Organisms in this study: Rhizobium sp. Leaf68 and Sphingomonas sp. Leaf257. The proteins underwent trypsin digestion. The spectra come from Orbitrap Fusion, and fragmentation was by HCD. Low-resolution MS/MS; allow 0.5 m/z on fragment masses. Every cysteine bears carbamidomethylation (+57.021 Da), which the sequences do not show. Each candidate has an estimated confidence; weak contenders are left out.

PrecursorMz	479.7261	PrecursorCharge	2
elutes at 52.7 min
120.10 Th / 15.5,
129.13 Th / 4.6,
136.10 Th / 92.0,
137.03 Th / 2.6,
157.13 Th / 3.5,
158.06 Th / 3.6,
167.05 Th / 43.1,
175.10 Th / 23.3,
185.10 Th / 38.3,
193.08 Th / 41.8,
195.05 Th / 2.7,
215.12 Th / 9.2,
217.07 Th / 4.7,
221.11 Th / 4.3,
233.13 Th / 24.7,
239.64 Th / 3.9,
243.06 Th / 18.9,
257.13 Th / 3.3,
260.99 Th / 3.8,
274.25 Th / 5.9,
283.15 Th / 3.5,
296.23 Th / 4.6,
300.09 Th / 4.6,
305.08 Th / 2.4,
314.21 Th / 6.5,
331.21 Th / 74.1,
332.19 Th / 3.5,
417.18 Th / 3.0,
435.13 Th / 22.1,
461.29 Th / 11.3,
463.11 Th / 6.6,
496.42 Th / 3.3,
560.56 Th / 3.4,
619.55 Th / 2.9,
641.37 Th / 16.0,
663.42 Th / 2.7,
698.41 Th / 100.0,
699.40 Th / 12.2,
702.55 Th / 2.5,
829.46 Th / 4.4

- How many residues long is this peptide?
  Its length is 8 residues.

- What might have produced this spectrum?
  EMGYFGVR
Confidence: high

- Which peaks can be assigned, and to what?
  175.10 -> y1 | 274.25 -> y2 | 331.21 -> y3 | 239.64 -> y4^2 | 641.37 -> y5 | 698.41 -> y6 | 829.46 -> y7 | 260.99 -> b2 | 157.13 -> y1-H2O | 158.06 -> y1-NH3 | 257.13 -> y2-NH3 | 314.21 -> y3-NH3 | 461.29 -> y4-NH3 | 243.06 -> b2-H2O | 300.09 -> b3-H2O | 463.11 -> b4-H2O | 233.13 -> a2 | 120.10 -> imm. F | 136.10 -> imm. Y | 699.40 -> y6 iso1

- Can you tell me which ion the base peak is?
  The signal at m/z 698.41 is annotated y6: the last 6 residues (GYFGVR), charge 1+.

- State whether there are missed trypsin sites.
  None.

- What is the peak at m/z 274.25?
  m/z: 274.25 | Ion: y2 | Description: the last 2 residues (VR), charge 1+

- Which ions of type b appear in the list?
  b2.